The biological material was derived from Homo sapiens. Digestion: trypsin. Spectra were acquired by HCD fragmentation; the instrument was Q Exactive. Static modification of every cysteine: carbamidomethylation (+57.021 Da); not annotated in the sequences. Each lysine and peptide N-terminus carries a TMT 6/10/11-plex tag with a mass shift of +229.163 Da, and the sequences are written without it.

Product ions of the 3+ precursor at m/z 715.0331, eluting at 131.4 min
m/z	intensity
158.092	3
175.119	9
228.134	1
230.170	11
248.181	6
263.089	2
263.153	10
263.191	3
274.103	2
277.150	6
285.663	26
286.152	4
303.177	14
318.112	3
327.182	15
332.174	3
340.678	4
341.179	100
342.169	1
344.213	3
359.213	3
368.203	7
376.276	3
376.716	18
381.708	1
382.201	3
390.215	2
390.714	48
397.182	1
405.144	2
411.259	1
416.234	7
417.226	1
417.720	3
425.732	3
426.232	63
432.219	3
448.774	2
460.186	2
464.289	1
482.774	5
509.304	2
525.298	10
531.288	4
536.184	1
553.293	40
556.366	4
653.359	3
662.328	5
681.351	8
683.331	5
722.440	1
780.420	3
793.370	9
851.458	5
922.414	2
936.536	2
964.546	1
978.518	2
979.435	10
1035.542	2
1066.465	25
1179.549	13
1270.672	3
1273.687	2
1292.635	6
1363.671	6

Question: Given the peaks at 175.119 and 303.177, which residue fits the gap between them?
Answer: With a residue mass of 128.059, glutamine (Q) matches the gap of 128.058.

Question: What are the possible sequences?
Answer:
#1 EGHQVALLSGEMMVEQR [confident]

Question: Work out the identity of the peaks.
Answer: 158.09: y1-NH3; 175.12: y1; 228.13: internal QV; 230.17: tag ion; 263.09: internal MM; 274.10: internal SGE; 277.15: b3²⁺; 286.15: y2-NH3; 303.18: y2; 318.11: internal GEM; 332.17: b4-H2O²⁺; 341.18: b4²⁺; 359.21: b1; 381.71: b5-H2O²⁺; 382.20: b5-NH3²⁺; 390.71: b5²⁺; 405.14: internal SGEM; 416.23: b2; 417.23: b6-H2O²⁺; 417.72: b6-NH3²⁺; 426.23: b6²⁺; 432.22: y3; 482.77: b7²⁺; 525.30: a3; 531.29: y4; 553.29: b3; 653.36: a4; 662.33: y5; 681.35: b4; 780.42: b5; 793.37: y6; 851.46: b6; 922.41: y7; 964.55: b7; 979.44: y8; 1066.47: y9; 1179.55: y10; 1292.64: y11; 1363.67: y12